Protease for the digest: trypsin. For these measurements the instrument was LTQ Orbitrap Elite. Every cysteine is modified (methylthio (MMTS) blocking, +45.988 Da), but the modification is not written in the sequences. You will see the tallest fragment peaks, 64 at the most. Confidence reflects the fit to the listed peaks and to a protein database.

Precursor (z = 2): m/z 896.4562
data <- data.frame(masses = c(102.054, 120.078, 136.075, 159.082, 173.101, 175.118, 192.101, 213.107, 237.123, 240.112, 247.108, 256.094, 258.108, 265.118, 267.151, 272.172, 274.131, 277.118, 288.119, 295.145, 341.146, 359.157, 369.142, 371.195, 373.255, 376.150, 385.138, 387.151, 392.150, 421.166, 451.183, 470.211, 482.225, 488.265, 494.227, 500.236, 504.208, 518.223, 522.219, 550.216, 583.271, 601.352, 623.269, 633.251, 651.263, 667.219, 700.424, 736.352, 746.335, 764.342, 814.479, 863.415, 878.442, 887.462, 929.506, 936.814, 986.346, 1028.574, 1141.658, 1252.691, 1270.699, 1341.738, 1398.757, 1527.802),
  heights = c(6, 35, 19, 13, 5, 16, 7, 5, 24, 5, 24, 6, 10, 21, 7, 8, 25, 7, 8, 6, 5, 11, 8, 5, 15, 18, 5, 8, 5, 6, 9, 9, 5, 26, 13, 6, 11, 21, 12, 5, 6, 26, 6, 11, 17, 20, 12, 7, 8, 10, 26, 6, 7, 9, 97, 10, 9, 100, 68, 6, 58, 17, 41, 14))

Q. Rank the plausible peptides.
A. YTEGAELVDNVLDVVR, near certain

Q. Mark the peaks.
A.
m/z 175.118: y1
m/z 373.255: y3
m/z 814.479: y7
m/z 929.506: y8
m/z 1028.574: y9
m/z 1141.658: y10
m/z 1270.699: y11
m/z 1341.738: y12
m/z 1398.757: y13
m/z 1527.802: y14
m/z 265.118: b2
m/z 451.183: b4
m/z 522.219: b5
m/z 651.263: b6
m/z 764.342: b7
m/z 863.415: b8
m/z 1252.691: y11-H2O
m/z 247.108: b2-H2O
m/z 376.150: b3-H2O
m/z 504.208: b5-H2O
m/z 633.251: b6-H2O
m/z 746.335: b7-H2O
m/z 237.123: a2
m/z 494.227: a5
m/z 623.269: a6
m/z 736.352: a7
m/z 887.462: precursor-H2O++
m/z 258.108: internal EGA
m/z 288.119: internal TEG
m/z 359.157: internal TEGA
m/z 371.195: internal GAEL
m/z 387.151: internal EGAE
m/z 102.054: Imm-E
m/z 136.075: Imm-Y

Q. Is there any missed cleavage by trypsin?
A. The peptide contains none.

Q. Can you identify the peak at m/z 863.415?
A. m/z 863.415 is due to b8, that is, the first 8 residues (YTEGAELV), charge 1+.

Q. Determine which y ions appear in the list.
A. y1, y3, y7, y8, y9, y10, y11, y12, y13 and y14.

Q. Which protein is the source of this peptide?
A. Tubulin beta chain (HPBE_LOCUS5979, A0A183FGY7), residues 105 to 120 (shared; other genes: 2).